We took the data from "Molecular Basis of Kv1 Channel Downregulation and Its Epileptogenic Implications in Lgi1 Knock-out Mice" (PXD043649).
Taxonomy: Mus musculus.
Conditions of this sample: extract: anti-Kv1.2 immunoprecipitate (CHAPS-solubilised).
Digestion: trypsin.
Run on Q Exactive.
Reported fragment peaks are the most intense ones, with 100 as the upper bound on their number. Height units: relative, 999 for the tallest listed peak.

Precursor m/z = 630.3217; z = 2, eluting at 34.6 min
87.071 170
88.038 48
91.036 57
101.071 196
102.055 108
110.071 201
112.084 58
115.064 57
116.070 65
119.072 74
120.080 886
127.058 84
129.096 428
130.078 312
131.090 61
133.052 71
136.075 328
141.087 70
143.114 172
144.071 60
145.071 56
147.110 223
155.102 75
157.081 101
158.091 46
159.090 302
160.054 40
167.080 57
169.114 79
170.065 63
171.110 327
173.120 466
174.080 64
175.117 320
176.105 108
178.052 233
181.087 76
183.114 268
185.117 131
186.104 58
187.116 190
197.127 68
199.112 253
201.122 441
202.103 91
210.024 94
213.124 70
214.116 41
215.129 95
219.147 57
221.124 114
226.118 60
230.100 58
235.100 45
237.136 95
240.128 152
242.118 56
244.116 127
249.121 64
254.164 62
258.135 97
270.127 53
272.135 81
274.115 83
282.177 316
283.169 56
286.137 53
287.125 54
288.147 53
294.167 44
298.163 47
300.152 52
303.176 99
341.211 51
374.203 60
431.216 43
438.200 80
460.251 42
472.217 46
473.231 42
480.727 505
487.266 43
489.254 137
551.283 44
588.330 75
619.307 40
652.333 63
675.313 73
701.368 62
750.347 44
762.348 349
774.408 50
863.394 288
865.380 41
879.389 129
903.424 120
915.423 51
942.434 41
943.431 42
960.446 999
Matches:
1. LSVPTSE(+57.02)WQR | 0.90
Mods: carbamidomethylation on E7; Formula: C55H86N16O18; Explained intensity: 34%; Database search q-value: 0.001; Measured neutral mass: 1258.629 Da
Peak labels:
  960.446 y7
  480.727 y7^2
  201.122 b2
  762.348 y5
  175.117 y1
  282.177 b3-H2O
  159.090 immonium W
  863.394 y6
  183.114 b2-H2O
  101.071 immonium Q
  489.254 y3
  303.176 y2
  675.313 y4
  286.137 internal-PTS
  158.091 y1-NH3
  472.217 y7-NH3^2
  943.431 y7-H2O 13C
  942.434 y7-H2O